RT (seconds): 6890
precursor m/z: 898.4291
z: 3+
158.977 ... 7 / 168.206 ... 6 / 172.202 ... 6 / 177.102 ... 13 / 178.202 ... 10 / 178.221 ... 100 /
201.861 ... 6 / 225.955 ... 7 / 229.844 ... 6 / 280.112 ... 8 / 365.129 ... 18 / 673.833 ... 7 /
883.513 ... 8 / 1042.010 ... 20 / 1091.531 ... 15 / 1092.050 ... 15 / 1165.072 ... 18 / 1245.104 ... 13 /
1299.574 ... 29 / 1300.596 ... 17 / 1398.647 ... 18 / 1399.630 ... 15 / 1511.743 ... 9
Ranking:
1. GFC(cam)FVSYLAHLVGDQDQFDSFLK (confidence 90%)
Chemical formula: C125H177N29O36S | Error: +0.9 ppm | Explained intensity: 41% | Cleavages seen: 7 of 22 | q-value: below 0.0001 | Measured neutral mass: 2692.265 Da
Annotated peaks: 1299.574 is y11 | 1042.010 is y18(2+) | 365.129 is b3 | 1165.072 is y20(2+) | 1398.647 is y12 | 1091.531 is y19(2+) | 177.102 is a2 | 1245.104 is y21(2+) | 1511.743 is y13

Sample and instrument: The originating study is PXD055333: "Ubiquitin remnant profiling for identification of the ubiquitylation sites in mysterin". Sample from Homo sapiens. Sample details: strain: HEK293T; material: cells; genotype: mysterin RING finger and RZ finger mutant (H4014N/H4509A) overexpression; extract: K-ε-GG ubiquitin remnant peptide enrichment. The enzyme used for digestion was trypsin. Instrument and fragmentation method: Orbitrap Fusion Lumos, HCD.